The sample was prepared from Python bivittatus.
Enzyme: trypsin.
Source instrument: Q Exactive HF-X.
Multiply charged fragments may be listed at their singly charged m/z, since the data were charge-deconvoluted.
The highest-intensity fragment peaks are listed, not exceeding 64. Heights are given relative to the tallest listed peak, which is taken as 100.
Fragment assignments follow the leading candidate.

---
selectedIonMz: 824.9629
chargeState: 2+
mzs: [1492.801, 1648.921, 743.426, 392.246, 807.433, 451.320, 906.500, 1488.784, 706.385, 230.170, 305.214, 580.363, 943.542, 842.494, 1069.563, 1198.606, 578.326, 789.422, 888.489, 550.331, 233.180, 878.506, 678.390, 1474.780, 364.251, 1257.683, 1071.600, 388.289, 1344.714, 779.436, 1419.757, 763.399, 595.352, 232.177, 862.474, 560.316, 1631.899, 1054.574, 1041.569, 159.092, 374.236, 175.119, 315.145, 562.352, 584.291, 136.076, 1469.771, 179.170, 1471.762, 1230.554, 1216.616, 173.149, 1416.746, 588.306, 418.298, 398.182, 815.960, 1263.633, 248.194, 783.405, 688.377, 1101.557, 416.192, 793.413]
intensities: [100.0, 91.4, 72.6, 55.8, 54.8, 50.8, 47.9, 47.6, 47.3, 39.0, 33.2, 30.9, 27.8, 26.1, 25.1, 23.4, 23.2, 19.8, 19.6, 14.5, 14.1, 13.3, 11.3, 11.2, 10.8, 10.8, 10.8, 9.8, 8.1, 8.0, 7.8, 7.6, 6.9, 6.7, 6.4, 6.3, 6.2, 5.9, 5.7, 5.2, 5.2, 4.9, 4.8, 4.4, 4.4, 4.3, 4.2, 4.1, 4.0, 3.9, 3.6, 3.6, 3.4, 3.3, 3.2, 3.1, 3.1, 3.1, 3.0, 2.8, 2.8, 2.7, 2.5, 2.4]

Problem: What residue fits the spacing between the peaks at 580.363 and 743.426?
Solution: Observed difference: 163.063. Matching residue: tyrosine (Y). Residue mass: 163.063.

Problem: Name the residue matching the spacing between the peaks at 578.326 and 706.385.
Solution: The two peaks differ by 128.059; this matches glutamine (Q), residue mass 128.059.

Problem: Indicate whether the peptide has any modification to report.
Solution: Yes, as follows: a TMTpro tag on the N-terminus and a TMTpro tag on K8.

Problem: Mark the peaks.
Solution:
Imm-Y	136.076
Imm-W	159.092
whole tag	305.214
int(WQ)	315.145
a1	364.251
b1	392.246
int(WQT-18)	398.182
int(WQT)	416.192
y1	451.320
a2	550.331
b2-18	560.316
y2-18	562.352
b2	578.326
y2	580.363
a3	678.390
b3-18	688.377
b3	706.385
y3	743.426
a4	779.436
b4-18	789.422
b4	807.433
precursor-18^2+	815.960
y4	842.494
a5	878.506
b5-18	888.489
b5	906.500
y5	943.542
a6	1041.569
y6-17	1054.574
b6	1069.563
y6	1071.600
b7	1198.606
y7	1257.683
precursor	1648.921

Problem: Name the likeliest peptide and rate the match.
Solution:
* (tmtpro)-SWQTVYEK(tmtpro) | 99%

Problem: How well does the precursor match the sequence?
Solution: Taking 824.9632 as the calculated m/z, the error equals -0.3 ppm.